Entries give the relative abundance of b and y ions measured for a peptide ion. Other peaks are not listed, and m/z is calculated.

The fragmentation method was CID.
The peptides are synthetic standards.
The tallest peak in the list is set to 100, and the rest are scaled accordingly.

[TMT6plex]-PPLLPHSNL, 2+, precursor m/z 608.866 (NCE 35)
235.622|10% (y4^2);
333.177|2% (y3);
424.276|1% (b2);
442.781|37% (b6^2);
470.236|6% (y4);
486.297|49% (b7^2);
537.360|14% (b3);
543.319|43% (b8^2);
567.289|53% (y5);
650.444|100% (b4);
680.373|3% (y6);
747.497|6% (b5);
884.556|15% (b6);
890.509|2% (y8);
971.588|2% (b7)

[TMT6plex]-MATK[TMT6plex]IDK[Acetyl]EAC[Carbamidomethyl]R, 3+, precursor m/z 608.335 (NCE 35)
175.119|1% (y1);
335.150|1% (y2);
361.211|3% (b1);
406.187|12% (y3);
432.248|5% (b2);
445.780|11% (b4^2);
502.322|11% (b5^2);
533.295|1% (b3);
535.229|2% (y4);
559.836|100% (b6^2);
644.889|10% (b7^2);
645.856|4% (y8^2);
696.379|6% (y9^2);
705.335|44% (y5);
709.410|40% (b8^2);
731.898|13% (y10^2);
744.928|12% (b9^2);
820.362|4% (y6);
824.944|15% (b10^2);
933.446|2% (y7)

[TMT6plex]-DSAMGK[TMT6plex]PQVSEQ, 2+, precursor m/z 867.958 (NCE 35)
345.197|15% (b1);
432.229|6% (b2);
462.219|2% (y4);
503.266|10% (b3);
522.798|2% (y7^2);
524.797|21% (b6^2);
573.323|3% (b7^2);
634.307|11% (b4);
637.352|49% (b8^2);
652.348|2% (y10^2);
687.331|74% (y6);
691.328|6% (b5);
730.403|24% (b10^2);
794.924|100% (b11^2);
1044.589|4% (y7);
1048.586|53% (b6);
1101.610|15% (y8);
1232.651|7% (y9);
1273.698|3% (b8);
1303.688|4% (y10);
1372.766|3% (b9);
1390.720|15% (y11)

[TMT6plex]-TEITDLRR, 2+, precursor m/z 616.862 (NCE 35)
175.119|12% (y1);
330.693|2% (y5^2);
331.220|4% (y2);
444.304|51% (y3);
460.260|15% (b2);
529.806|29% (b7^2);
559.331|7% (y4);
573.345|10% (b3);
660.379|3% (y5);
674.392|5% (b4);
773.463|7% (y6);
789.419|100% (b5);
902.505|7% (y7);
1058.604|92% (b7)

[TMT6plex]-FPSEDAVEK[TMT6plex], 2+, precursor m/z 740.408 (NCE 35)
376.276|19% (y1);
377.239|36% (b1);
505.318|12% (y2);
552.293|3% (y8^2);
561.323|2% (b3);
604.387|6% (y3);
675.424|47% (y4);
690.366|9% (b4);
790.451|11% (y5);
805.393|44% (b5);
876.430|5% (b6);
919.493|3% (y6);
975.498|9% (b7);
1006.525|5% (y7);
1103.578|100% (y8);
1104.541|25% (b8)

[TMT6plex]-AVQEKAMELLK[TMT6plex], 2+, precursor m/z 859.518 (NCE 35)
301.207|6% (b1);
376.276|100% (y1);
400.276|19% (b2);
428.758|2% (b6^2);
431.767|4% (y5^2);
489.360|45% (y2);
528.334|7% (b3);
531.333|5% (y7^2);
558.800|4% (b8^2);
595.854|3% (y8^2);
602.444|41% (y3);
615.342|4% (b9^2);
657.377|11% (b4);
659.884|16% (y9^2);
671.884|41% (b10^2);
709.418|11% (y10^2);
731.486|57% (y4);
785.472|9% (b5);
933.564|3% (y6);
987.549|31% (b7);
1061.659|16% (y7);
1116.592|49% (b8);
1190.702|14% (y8);
1229.676|48% (b9);
1318.760|5% (y9);
1342.760|47% (b10)

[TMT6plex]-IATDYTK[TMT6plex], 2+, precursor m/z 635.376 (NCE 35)
343.254|60% (b1);
376.276|42% (y1);
414.291|40% (b2);
477.323|27% (y2);
515.339|25% (b3);
630.366|38% (b4);
640.387|76% (y3);
755.414|29% (y4);
793.429|17% (b5);
856.461|46% (y5);
894.477|16% (b6);
927.498|100% (y6)

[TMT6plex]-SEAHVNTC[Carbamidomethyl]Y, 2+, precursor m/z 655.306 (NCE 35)
317.202|2% (b1);
327.674|25% (b4^2);
342.112|36% (y2);
377.208|16% (b5^2);
434.230|61% (b6^2);
443.159|21% (y3);
446.245|20% (b2);
484.754|44% (b7^2);
497.208|5% (y8^2);
517.282|35% (b3);
557.202|43% (y4);
564.769|100% (b8^2);
753.409|90% (b5);
793.330|8% (y6);
864.367|8% (y7);
867.452|45% (b6);
968.500|22% (b7)

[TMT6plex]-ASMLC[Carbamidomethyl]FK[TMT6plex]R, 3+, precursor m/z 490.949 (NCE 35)
175.119|29% (y1);
266.692|2% (y2^2);
301.207|11% (b1);
340.226|9% (y3^2);
388.239|11% (b2);
420.242|12% (y4^2);
476.784|41% (y5^2);
519.280|50% (b3);
542.304|9% (y6^2);
585.820|41% (y7^2);
632.364|39% (b4);
648.864|100% (b7^2);
792.395|11% (b5);
839.476|2% (y4);
939.463|4% (b6);
1170.632|1% (y7)

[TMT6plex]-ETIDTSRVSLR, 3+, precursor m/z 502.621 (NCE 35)
175.119|4% (y1);
359.213|3% (b1);
375.235|3% (y3);
409.746|100% (y7^2);
460.260|4% (b2);
467.259|2% (y8^2);
474.303|6% (y4);
516.780|3% (b7^2);
573.345|3% (b3);
574.325|4% (y10^2);
609.830|6% (b9^2);
666.372|13% (b10^2);
688.371|44% (b4)

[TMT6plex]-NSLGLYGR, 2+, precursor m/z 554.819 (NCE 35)
175.119|12% (y1);
232.140|3% (y2);
344.213|21% (b1);
395.204|8% (y3);
431.245|15% (b2);
508.288|6% (y4);
544.329|29% (b3);
565.309|18% (y5);
601.351|45% (b4);
678.393|29% (y6);
714.435|100% (b5);
765.425|35% (y7);
877.498|60% (b6);
934.520|32% (b7)

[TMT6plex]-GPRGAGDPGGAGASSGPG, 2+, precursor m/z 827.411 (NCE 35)
497.767|2% (b9^2);
532.236|2% (y7);
540.346|1% (b3);
590.307|1% (b12^2);
625.826|3% (b13^2);
660.295|2% (y9);
668.404|1% (b5);
669.342|4% (b14^2);
712.858|5% (b15^2);
725.426|2% (b6);
741.368|9% (b16^2);
789.895|1% (b17^2);
814.369|44% (y11);
840.453|100% (b7);
1051.548|1% (b10);
1122.585|2% (b11);
1250.644|2% (b13)